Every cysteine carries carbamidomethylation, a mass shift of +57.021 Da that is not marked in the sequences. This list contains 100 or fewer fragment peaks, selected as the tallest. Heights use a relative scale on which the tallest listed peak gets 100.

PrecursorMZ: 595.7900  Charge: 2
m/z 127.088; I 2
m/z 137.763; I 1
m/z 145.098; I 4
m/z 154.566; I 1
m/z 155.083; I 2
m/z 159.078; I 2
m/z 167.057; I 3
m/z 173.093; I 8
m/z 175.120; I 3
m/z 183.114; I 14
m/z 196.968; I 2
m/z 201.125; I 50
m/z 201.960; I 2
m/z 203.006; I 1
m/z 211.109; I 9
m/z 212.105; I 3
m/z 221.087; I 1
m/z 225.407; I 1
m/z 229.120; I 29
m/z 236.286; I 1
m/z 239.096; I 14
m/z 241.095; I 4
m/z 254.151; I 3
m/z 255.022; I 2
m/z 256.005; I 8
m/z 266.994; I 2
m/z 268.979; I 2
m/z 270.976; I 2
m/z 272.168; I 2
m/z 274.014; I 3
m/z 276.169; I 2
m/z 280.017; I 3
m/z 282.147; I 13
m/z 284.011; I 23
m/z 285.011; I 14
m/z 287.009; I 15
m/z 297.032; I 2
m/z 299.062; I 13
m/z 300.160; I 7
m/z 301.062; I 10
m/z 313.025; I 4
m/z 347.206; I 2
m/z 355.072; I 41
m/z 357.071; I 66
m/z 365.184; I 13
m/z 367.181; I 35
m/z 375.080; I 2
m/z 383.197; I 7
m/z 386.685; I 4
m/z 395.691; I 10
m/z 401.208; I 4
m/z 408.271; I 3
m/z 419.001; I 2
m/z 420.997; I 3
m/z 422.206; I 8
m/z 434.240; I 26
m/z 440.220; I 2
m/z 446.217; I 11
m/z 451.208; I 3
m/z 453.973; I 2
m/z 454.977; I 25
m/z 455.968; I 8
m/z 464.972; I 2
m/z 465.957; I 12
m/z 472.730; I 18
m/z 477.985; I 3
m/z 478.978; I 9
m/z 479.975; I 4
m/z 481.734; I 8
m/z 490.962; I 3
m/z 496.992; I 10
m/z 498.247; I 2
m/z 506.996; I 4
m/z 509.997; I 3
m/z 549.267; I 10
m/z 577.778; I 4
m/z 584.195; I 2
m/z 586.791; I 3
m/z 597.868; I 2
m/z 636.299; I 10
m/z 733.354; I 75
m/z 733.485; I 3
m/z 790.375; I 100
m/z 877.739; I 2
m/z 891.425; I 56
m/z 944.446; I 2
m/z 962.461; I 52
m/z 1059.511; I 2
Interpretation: EVATGPSDSATR (confidence 99%)
Mods: none | Elemental formula: C47H79N15O21 | Mass error: +6.7 ppm | Bonds covered: 10 of 11 | Protein match: Signal peptide peptidase-like 2B (SPPL2B, Q8TCT7) | Taxon: Homo sapiens | Measured neutral mass: 1189.565 Da | Residues the ladder does not order: E1-V2
Fragment ions: {"y(1) +R": 175.120, "y(2) +T": 276.169, "y(3) +A": 347.206, "y(4) +S": 434.240, "y(5) +D": 549.267, "y(6) +S": 636.299, "y(7) +P": 733.354, "y(7)++": 367.181, "y(8) +G": 790.375, "y(8)++": 395.691, "y(9) +T": 891.425, "y(9)++": 446.217, "y(10) +A": 962.461, "y(10)++": 481.734, "b(2) +EV": 229.120, "b(3) +A": 300.160, "b(4) +T": 401.208, "y(8)-H2O++": 386.685, "y(10)-H2O": 944.446, "y(10)-H2O++": 472.730, "b(2)-H2O": 211.109, "b(3)-H2O": 282.147, "b(4)-H2O": 383.197, "b(5)-H2O": 440.220, "a(2)": 201.125, "prec-H2O++": 586.791, "internal-GP-CO": 127.088, "internal-AT-CO": 145.098, "internal-GP": 155.083, "internal-TG": 159.078, "internal-AT": 173.093}

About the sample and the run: The sample was prepared from Homo sapiens. Fragmentation type: HCD.